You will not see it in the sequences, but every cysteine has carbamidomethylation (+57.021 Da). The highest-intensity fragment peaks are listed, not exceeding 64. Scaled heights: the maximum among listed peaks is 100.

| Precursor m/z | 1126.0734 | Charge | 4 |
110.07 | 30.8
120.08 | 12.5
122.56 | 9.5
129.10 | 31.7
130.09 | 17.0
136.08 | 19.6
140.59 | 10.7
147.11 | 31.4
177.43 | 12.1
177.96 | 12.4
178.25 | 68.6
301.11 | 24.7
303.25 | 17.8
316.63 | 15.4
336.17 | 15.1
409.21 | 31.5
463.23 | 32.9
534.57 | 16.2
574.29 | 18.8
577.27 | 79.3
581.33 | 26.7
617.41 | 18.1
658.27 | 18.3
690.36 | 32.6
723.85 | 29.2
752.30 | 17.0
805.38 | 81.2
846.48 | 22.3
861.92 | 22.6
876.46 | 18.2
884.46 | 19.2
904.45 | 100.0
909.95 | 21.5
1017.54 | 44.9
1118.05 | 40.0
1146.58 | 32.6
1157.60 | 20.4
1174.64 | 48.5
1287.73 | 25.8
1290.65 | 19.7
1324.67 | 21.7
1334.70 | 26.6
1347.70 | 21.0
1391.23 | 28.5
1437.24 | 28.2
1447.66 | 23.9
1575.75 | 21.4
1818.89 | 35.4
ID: [Delta:H(2)C(2)]-LGEHNIDVLEGNEQFINAAKIITHPNFNGNTLDNDIMLIK
Reliability: 0.35
Precursor neutral mass: 4500.264 Da
Peak assignments:
- immonium H, 110.07
- immonium F, 120.08
- y1-H2O, 129.10
- y1-NH3, 130.09
- y1, 147.11
- int EGN, 301.11
- int THP, 336.17
- b4, 463.23
- b5, 577.27
- y5, 617.41
- b6, 690.36
- b13^2, 723.85
- b7, 805.38
- y7, 846.48
- a8, 876.46
- b8, 904.45
- y16^2, 909.95
- b9, 1017.54
- b10, 1146.58
- b21-H2O^2, 1157.60
- y16, 1818.89

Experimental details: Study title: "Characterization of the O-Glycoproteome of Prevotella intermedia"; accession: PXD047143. Source species: Prevotella intermedia ATCC 25611 = DSM 20706. Conditions of this sample: strain: ATCC 25611. Digestion of the proteins employed trypsin. The experiment used Orbitrap Fusion Lumos as its mass spectrometer.